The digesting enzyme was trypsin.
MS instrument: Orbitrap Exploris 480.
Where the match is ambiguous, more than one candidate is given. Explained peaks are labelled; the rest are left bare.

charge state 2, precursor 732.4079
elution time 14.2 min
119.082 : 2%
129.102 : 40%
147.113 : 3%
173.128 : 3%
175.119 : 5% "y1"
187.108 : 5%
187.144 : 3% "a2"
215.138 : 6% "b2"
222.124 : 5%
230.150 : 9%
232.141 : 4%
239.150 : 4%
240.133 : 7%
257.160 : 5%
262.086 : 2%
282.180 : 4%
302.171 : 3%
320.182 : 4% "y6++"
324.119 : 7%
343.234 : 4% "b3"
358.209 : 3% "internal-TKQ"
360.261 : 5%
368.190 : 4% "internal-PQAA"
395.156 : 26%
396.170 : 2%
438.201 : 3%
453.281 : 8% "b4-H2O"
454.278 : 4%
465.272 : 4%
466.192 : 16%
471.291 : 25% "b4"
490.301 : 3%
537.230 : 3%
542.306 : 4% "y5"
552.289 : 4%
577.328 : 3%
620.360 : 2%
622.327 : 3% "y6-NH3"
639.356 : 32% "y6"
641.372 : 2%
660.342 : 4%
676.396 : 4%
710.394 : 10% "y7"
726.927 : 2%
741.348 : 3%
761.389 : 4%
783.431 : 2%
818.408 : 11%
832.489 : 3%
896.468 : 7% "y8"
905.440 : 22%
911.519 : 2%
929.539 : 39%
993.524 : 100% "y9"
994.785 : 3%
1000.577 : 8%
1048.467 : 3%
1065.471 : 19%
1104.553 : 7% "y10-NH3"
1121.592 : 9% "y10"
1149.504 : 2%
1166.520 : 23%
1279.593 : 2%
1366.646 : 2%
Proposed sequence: ITKQPWAPPQAAR
Reliability: firm, 99%
PTMs: none
Elemental formula: C67H106N20O17
Monoisotopic mass: 1462.8045 Da
Matched intensity: 41%
Backbone bonds with an ion: 8 of 12
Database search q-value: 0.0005
Precursor neutral mass: 1462.801 Da
Stretches of unproven order: I1-T2, P9-A12